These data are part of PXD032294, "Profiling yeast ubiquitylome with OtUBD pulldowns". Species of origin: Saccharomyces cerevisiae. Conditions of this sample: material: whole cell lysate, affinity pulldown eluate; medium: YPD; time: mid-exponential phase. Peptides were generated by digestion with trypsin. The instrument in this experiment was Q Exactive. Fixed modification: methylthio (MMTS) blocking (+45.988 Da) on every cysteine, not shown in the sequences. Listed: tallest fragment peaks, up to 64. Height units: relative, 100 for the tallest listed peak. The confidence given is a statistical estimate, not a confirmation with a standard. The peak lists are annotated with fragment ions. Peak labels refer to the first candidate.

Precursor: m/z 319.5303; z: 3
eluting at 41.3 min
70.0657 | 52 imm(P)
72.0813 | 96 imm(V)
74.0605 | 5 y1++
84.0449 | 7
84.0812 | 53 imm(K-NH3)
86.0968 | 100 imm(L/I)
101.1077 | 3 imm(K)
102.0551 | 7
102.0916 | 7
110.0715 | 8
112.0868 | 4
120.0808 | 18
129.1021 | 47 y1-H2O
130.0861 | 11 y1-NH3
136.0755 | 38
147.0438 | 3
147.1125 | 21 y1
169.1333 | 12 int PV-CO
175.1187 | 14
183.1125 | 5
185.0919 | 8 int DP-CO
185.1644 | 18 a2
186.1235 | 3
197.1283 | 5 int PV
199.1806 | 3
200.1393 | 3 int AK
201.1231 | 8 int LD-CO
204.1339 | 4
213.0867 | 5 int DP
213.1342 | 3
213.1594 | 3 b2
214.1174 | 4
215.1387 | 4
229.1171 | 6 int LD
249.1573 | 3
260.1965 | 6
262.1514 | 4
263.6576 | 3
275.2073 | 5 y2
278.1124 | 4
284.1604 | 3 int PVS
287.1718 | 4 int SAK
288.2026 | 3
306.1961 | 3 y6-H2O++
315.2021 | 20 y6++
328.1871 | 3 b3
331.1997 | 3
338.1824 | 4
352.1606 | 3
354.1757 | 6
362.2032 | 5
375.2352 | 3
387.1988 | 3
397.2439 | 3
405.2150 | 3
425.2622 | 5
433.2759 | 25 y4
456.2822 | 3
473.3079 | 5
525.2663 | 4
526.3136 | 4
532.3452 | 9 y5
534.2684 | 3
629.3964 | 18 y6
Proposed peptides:
  VLDPVSAKK (near certain)
Bonds covered: 6 of 8 | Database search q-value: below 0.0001 | Source protein: Transaldolase (TAL1, P15019) | Position in protein: 274-282